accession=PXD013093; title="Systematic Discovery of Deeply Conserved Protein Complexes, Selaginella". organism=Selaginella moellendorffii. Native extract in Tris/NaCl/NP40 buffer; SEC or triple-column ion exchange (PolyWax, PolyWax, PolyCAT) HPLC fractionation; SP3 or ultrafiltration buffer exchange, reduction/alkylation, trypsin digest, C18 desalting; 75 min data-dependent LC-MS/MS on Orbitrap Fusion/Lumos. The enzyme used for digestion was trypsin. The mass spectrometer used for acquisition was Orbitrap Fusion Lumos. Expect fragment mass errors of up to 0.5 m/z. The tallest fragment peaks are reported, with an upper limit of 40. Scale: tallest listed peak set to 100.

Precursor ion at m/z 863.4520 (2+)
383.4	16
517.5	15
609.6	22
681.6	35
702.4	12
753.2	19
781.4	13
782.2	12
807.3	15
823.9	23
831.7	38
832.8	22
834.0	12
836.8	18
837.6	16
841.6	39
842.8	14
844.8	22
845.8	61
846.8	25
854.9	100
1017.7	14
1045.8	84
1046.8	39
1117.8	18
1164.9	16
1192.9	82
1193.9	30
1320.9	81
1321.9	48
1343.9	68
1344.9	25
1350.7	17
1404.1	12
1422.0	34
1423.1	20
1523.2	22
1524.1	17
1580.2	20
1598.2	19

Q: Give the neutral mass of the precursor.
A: 1724.889 Da; that is (m/z − 1.00728) times 2.

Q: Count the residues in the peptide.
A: 14 residues in total.

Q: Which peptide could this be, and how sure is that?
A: ILRPESYWFQTTGK
Reliability: 99%

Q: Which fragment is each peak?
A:
m/z 681.6: y6
m/z 1117.8: y9
m/z 1343.9: y11
m/z 807.3: y13^2
m/z 383.4: b3
m/z 609.6: b5
m/z 1045.8: b8
m/z 1192.9: b9
m/z 1320.9: b10
m/z 1422.0: b11
m/z 1580.2: b13
m/z 517.5: y5-NH3
m/z 841.6: b7-H2O
m/z 1404.1: b11-H2O
m/z 854.9: parent-H2O^2
m/z 842.8: b7-H2O+i
m/z 1046.8: b8+i
m/z 1193.9: b9+i
m/z 1321.9: b10+i
m/z 1344.9: y11+i
m/z 1423.1: b11+i

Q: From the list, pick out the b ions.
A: b3, b5, b8, b9, b10, b11 and b13.

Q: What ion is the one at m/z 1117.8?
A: m/z 1117.8 is due to y9, that is, the last 9 residues (SYWFQTTGK), charge 1+.